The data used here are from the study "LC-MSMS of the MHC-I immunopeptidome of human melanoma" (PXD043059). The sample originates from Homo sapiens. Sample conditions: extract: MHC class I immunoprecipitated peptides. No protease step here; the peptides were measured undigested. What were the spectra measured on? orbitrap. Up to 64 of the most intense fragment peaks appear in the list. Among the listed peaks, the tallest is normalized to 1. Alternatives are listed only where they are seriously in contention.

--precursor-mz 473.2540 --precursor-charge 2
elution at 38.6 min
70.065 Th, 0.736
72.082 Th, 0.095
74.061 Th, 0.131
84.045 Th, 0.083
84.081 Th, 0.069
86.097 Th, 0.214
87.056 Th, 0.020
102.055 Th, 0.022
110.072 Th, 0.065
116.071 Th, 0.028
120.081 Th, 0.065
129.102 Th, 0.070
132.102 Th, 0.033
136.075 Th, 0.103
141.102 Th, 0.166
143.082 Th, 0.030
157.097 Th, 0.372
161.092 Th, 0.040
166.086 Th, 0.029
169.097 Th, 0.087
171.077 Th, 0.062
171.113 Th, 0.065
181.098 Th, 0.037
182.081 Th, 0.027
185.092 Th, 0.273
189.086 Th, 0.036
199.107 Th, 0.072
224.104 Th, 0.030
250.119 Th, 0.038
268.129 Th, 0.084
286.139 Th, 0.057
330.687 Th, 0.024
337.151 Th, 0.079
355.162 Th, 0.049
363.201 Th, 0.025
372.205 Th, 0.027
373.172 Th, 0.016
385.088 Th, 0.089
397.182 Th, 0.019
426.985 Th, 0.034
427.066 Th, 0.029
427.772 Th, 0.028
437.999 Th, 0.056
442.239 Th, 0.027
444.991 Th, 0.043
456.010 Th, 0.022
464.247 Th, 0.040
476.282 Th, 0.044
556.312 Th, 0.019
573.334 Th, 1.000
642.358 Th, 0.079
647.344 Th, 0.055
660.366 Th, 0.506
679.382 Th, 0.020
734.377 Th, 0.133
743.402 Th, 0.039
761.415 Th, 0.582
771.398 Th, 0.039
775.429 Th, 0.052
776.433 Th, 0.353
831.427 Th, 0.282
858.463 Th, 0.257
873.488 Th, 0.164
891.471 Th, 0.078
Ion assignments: immonium P (70.065); immonium T (74.061); immonium L/I (86.097); y1 (132.102); a2 (157.097); TS-CO internal (161.092); TS-H2O internal (171.077); PT-CO internal (171.113); PT-H2O internal (181.098); b2 (185.092); TS internal (189.086); PT internal (199.107); b3-H2O (268.129); b3 (286.139); y6²⁺ (330.687); b4-H2O (355.162); y7-H2O²⁺ (372.205); b4 (373.172); SPTR internal (442.239); precursor-H2O²⁺ (464.247); y4 (476.282); y5-NH3 (556.312); y5 (573.334); y6-H2O (642.358); y6 (660.366); y7-H2O (743.402); y7 (761.415); y8 (858.463)
Rank 1: SPTSPTRSL
Confidence: confident, 98%
Monoisotopic mass: 944.4927 Da
Mass error: +0.8 ppm
Bonds covered: 6 of 8
Organism: Homo sapiens